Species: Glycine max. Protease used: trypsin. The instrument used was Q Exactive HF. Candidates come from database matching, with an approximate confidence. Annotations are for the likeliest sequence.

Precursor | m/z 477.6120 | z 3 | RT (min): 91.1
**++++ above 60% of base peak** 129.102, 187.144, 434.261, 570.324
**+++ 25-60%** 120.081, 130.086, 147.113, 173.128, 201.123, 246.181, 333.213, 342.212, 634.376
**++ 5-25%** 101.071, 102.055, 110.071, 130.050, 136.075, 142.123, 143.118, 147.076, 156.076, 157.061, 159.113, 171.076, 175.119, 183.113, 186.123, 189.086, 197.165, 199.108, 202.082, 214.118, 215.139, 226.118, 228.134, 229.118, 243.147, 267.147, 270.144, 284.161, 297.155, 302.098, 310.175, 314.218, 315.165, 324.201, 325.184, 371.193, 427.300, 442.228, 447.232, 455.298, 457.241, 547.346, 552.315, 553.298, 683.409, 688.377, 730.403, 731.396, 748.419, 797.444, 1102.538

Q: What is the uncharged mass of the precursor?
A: It is 1429.814 Da, since (m/z − 1.00728) × 3 gives that value.

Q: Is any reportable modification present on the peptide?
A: The answer is no.

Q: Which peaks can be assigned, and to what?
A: 129.102 (y1-H2O), 130.086 (y1-NH3), 147.113 (y1), 171.076 (internal TS-H2O), 173.128 (internal SI-CO), 183.113 (internal SI-H2O), 186.123 (internal NV-CO), 187.144 (internal IT-CO), 189.086 (internal TS), 201.123 (internal SI), 202.082 (internal NS), 214.118 (internal NV), 215.139 (internal IT), 226.118 (b2-NH3), 228.134 (internal IN), 229.118 (internal LD), 243.147 (b2), 246.181 (y2), 297.155 (internal INS-H2O), 314.218 (a3), 315.165 (internal INS), 324.201 (b3-H2O), 325.184 (b3-NH3), 333.213 (y3), 342.212 (b3), 427.300 (a4), 434.261 (y4), 442.228 (internal NVLD), 455.298 (b4), 547.346 (y5), 552.315 (b5-H2O), 553.298 (b5-NH3), 570.324 (b5), 634.376 (y6), 683.409 (b6), 730.403 (y7-H2O), 731.396 (y7-NH3), 748.419 (y7), 797.444 (b7)

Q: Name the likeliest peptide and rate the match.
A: KNVLDINSITSVK
Confidence: 99%
Alternatives: none in contention

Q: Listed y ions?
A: y1, y2, y3, y4, y5, y6 and y7.

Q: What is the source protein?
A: Lipoxygenase (LOC100803358, B3TDK9), residues 22 to 34 (other genes whose proteins hold it: 1).

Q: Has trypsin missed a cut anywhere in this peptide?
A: Cleavage was missed after K1, for a total of 1.